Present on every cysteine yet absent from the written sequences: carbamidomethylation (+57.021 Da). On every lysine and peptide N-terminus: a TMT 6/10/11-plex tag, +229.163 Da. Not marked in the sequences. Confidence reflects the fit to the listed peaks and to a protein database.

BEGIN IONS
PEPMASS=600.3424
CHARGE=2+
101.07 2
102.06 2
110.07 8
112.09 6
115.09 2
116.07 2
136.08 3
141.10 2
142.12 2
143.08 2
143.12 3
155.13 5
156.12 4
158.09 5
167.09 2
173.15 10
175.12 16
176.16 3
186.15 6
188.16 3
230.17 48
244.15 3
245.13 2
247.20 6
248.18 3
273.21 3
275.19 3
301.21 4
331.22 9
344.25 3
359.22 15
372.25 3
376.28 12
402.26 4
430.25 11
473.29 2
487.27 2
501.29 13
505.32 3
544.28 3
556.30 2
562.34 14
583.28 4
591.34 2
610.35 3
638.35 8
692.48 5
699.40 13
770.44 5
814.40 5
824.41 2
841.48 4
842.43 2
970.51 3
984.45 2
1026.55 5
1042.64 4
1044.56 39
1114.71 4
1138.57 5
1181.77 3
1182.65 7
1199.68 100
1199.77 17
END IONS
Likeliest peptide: EAAHGEK
Certainty: very high
Chemical formula: C46[13C]8H88N12[15N]2O16
Error: -0.8 ppm
Share of listed intensity explained: 56%
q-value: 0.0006
Protein match: Dihydrolipoyl dehydrogenase (pdhL, Q0KBV8)
Location: 455-461
Observed mass: 1198.670 Da
Residues whose order the peaks leave open: none
Identified fragments:
376.28,y1+
505.32,y2+
562.34,y3+
699.40,y4+
770.44,y5+
841.48,y6+
359.22,b1+
430.25,b2+
501.29,b3+
638.35,b4+
824.41,b6+
331.22,a1+
402.26,a2+
473.29,a3+
610.35,a4+
591.34,parent-H2O++
1199.68,parent+
102.06,imm(E)
110.07,imm(H)
230.17,intact tag

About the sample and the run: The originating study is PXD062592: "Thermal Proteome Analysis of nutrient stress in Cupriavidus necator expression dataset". Organism: Cupriavidus necator H16. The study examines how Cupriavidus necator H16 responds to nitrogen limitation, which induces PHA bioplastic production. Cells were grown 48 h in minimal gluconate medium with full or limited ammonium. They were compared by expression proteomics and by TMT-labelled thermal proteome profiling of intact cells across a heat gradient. Recorded for this sample: strain: H16; material: cells. Proteins were subjected to digestion with trypsin. Which instrument? Q Exactive. Charge deconvolution was applied to those fragments whose charge was readable.